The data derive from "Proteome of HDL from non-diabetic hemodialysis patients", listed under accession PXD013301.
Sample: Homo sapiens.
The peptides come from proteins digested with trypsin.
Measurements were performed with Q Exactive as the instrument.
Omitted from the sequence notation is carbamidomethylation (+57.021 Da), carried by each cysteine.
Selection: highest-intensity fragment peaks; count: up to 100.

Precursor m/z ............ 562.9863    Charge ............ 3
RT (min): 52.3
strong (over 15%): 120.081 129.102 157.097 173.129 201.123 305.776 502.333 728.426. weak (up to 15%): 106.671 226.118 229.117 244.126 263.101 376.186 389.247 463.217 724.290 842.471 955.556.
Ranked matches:
1. GVSLFDIINPEIITR (very high, 99%)
Modified residues: none; Precursor mass error: +1.1 ppm; Intensity explained: 84%; From protein: Cholesteryl ester transfer protein (CETP, P11597); Organism: Homo sapiens
Annotated peaks: 389.247 y3 +ITR, 502.333 y4 +I, 728.426 y6 +PE, 842.471 y7 +N, 955.556 y8 +I, 157.097 b2 +GV, 244.126 b3 +S, 226.118 b3-H2O, 129.102 a2, 173.129 internal SL-CO, 201.123 internal SL, 229.117 internal DI, 263.101 internal FD, 376.186 internal LFD, 463.217 internal SLFD, 120.081 immonium F